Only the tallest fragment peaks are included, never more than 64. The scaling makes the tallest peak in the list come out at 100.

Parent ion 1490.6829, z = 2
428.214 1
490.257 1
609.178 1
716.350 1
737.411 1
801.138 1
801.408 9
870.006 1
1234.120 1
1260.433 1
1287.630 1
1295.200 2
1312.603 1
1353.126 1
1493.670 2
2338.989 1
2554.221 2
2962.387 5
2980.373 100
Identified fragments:
428.214	b4+
801.408	b7+
1312.603	y24++
2980.373	precursor+
Candidates:
  NLEAPYIPDVSSPSDTSNFDVDDDVLR | uncertain
Measured neutral mass: 2979.351 Da

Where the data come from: The analysed material came from Homo sapiens. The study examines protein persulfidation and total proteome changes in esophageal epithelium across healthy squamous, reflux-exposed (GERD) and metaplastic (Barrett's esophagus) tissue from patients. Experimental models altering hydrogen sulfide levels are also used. Conditions of this sample: material: esophageal biopsy. The digest was prepared with trypsin. Recorded on timsTOF Pro 2.